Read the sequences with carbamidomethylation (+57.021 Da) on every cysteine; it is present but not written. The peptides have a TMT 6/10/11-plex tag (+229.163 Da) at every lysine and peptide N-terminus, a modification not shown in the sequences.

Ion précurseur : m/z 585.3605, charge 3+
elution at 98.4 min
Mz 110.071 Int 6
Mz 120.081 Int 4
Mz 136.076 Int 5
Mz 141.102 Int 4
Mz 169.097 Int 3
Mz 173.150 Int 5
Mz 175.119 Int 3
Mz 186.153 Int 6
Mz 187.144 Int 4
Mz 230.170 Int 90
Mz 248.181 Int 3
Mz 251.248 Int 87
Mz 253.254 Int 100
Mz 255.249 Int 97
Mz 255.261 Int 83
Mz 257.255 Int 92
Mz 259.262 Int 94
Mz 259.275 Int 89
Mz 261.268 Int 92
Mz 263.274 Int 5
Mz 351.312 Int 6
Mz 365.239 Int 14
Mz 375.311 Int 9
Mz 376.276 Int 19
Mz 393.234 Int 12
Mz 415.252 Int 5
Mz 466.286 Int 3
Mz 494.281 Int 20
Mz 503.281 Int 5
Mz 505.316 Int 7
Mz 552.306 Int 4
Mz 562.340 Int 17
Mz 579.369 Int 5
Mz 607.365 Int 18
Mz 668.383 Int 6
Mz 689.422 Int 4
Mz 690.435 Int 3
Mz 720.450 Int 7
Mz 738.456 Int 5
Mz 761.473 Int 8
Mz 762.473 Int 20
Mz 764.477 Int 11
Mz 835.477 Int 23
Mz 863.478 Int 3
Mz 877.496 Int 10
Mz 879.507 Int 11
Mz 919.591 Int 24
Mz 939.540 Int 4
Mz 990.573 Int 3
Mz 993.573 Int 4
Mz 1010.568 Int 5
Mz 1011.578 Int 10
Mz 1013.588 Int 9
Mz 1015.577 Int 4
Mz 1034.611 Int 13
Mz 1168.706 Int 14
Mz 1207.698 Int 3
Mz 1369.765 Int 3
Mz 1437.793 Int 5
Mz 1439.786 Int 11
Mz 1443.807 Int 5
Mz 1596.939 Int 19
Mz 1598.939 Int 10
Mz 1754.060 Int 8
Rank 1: YTILN(deam)KGEK (good)
Mods: deamidation on N5; Theoretical neutral mass: 1753.0594 Da; Bonds covered: 8 of 8; Protein's organism: Mytilus galloprovincialis
Peak annotations: {"Y immonium": 136.076, "intact tag": 230.170, "a1": 365.239, "y1": 376.276, "b1": 393.234, "a2": 466.286, "b2": 494.281, "y2": 505.316, "y3": 562.340, "a3": 579.369, "b3": 607.365, "b4": 720.450, "b5": 835.477, "y4": 919.591, "parent": 1754.060}

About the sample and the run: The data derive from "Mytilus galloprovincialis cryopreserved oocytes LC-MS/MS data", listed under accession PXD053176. Sample: Mytilus galloprovincialis. Experimental condition: material: oocytes; multiplexed conditions: seawater control, DMSO 1.5 M, ethylene glycol 1.5 M, each cryoprotectant with flash freezing or monitored slow freezing; fraction: 6. Enzyme: trypsin. For these measurements the instrument was LTQ Orbitrap Elite.